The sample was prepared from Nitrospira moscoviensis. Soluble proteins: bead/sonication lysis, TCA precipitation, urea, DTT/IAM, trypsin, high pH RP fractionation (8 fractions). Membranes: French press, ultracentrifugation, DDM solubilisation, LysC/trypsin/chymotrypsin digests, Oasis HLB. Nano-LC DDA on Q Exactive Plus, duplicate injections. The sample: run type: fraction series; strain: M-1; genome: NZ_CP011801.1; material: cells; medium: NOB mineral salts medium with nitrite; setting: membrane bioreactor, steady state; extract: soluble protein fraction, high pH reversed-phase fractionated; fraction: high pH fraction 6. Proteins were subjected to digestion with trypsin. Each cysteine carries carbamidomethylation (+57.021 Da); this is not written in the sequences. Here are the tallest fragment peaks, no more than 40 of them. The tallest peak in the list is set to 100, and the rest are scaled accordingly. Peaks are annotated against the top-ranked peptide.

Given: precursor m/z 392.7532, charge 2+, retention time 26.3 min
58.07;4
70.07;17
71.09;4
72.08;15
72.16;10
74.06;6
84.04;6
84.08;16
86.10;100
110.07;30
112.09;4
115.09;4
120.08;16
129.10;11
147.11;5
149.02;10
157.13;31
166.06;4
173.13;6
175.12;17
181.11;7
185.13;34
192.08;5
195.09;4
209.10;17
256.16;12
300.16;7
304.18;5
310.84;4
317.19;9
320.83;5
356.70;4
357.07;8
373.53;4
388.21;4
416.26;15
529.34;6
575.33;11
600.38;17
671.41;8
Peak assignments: y1 +R = 175.12; y3 +AA = 317.19; y4 +V = 416.26; y5 +L = 529.34; y6 +A = 600.38; y7 +A = 671.41; b2 +LA = 185.13; b3 +A = 256.16; y3-NH3 = 300.16; a2 = 157.13; V immonium = 72.08; L/I immonium = 86.10; R-NH3 immonium = 112.09
Top candidate: LAALVAAR (0.95)
Molecular formula: C35H65N11O9
Calculated monoisotopic mass: 783.4967 Da
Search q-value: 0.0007
Protein match: Probable dual-specificity RNA methyltransferase RlmN (rlmN, A0A0K2GHY1)
Residues the ladder does not order: none